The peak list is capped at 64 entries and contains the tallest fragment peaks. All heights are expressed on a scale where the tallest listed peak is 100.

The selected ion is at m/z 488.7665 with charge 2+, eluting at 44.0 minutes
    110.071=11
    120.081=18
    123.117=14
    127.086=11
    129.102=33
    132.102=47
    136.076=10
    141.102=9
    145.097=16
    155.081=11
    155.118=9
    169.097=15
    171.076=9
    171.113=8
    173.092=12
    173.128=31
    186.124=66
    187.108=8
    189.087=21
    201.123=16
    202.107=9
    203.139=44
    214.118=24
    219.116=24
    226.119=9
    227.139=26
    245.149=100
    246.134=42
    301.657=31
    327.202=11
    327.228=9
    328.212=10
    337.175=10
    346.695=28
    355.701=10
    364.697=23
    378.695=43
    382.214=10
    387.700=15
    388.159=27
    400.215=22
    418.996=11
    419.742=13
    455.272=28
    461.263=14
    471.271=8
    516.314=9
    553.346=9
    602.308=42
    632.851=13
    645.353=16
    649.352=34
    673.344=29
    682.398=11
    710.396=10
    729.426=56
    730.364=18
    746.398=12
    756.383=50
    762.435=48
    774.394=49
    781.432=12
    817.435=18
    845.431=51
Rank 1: NRLAM[Oxidation]ATAL - 0.99
Modified residues: oxidation on M5
Monoisotopic mass: 975.5172 Da
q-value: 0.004
Protein: Transforming growth factor beta activator LRRC32 (LRRC32, Q14392)
Peak annotations:
y1	132.102
y2	203.139
b5++	301.657
b6++	337.175
b7-H2O++	378.695
b7++	387.700
b4	455.272
b5	602.308
a6	645.353
b6	673.344
b7-CH4SO	710.396
a7	746.398
b7-H2O	756.383
b7	774.394
b8-CH4SO	781.432
a8	817.435
b8	845.431

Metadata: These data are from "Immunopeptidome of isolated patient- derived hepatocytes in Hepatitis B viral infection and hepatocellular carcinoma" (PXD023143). The material is from Homo sapiens. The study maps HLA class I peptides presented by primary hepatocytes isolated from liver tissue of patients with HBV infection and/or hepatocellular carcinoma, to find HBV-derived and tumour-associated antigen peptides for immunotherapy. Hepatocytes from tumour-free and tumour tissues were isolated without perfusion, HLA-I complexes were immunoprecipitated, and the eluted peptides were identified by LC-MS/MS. Experimental condition: extract: HLA-I bound peptides (immunoprecipitation). The peptides were analyzed without enzymatic digestion. Acquired on Orbitrap Fusion Lumos with HCD.